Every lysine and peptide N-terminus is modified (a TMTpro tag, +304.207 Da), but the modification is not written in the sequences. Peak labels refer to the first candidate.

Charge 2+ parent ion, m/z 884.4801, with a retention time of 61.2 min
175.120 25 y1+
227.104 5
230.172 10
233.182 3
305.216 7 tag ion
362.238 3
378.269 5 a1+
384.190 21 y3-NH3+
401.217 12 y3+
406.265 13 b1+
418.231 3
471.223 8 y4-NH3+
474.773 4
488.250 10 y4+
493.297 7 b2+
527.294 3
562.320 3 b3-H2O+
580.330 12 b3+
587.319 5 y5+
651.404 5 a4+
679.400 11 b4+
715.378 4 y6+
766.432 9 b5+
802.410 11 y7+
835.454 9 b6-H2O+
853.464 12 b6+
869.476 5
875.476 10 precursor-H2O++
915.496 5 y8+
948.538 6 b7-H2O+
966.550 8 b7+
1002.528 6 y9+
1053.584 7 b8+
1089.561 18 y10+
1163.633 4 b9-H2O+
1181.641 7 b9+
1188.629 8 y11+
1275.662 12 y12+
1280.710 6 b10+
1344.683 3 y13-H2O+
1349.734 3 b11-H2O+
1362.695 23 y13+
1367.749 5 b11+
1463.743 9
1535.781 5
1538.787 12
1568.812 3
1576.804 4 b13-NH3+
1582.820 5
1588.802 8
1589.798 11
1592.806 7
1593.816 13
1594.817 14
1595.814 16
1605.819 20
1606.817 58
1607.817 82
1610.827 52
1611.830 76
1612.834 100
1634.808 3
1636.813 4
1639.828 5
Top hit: TSSVSSISQVSPER (99%)
Elemental formula: C67[13C]7H127N19[15N]2O28; Calculated mass: 1766.9335 Da; Mass error: +6.9 ppm; Cleavages seen: 12 of 13; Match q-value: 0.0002; Species: Mus musculus; Neutral mass: 1766.946 Da; Order not shown by the fragments: P12-E13

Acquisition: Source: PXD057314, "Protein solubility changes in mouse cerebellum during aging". Source species: Mus musculus. Conditions of this sample: run type: fraction series; material: cerebellum; fraction: 54. The digesting enzyme was trypsin. Spectra were acquired by HCD fragmentation; the instrument was Orbitrap Exploris 480.